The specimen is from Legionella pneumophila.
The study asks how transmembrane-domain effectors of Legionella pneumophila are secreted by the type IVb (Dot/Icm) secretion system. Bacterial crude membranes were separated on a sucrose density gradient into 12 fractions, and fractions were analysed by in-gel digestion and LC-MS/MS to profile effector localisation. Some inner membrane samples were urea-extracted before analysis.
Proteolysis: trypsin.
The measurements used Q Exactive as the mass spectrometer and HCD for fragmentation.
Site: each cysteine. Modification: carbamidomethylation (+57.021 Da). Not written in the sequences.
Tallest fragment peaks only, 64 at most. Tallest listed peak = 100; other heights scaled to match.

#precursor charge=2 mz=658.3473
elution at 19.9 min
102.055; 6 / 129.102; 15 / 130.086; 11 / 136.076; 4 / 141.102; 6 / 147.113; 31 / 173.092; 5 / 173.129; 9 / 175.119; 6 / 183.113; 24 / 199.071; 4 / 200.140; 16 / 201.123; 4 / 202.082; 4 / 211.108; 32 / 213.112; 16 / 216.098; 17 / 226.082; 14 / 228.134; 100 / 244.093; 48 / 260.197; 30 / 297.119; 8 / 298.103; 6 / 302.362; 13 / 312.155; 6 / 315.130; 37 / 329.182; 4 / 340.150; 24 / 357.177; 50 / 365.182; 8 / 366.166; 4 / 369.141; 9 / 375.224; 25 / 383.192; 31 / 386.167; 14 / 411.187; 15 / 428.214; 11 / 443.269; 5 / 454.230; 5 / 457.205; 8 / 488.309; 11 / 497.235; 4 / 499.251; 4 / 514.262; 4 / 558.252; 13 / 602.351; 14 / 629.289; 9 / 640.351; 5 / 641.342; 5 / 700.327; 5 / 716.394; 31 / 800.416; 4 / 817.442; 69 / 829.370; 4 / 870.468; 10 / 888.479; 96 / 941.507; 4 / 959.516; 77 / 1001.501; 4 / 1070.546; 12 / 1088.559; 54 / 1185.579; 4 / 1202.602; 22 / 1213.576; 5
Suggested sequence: INEAATNNLDIK [99%]
Chemical formula: C55H94N16O21
Calculated mass: 1314.6779 Da
Mass error: +1.6 ppm
Intensity explained: 81%
Backbone bonds with an ion: 11 of 11
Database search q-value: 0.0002
Neutral mass: 1314.680 Da
Specificity: one end was not made by the enzyme
Order taken from the database: none
Annotated peaks: 147.113 y1, 260.197 y2, 375.224 y3, 488.309 y4, 602.351 y5, 716.394 y6, 817.442 y7, 888.479 y8, 959.516 y9, 1088.559 y10, 1202.602 y11, 228.134 b2, 357.177 b3, 428.214 b4, 499.251 b5, 129.102 y1-H2O, 130.086 y1-NH3, 800.416 y7-NH3, 870.468 y8-H2O, 941.507 y9-H2O, 1070.546 y10-H2O, 1185.579 y11-NH3, 211.108 b2-NH3, 340.150 b3-NH3, 411.187 b4-NH3, 200.140 a2, 329.182 a3, 173.092 int. AT, 216.098 int. TN, 226.082 int. NE-H2O, 244.093 int. NE, 297.119 int. NEA-H2O, 315.130 int. NEA, 386.167 int. NEAA, 457.205 int. NNLD, 102.055 imm(E)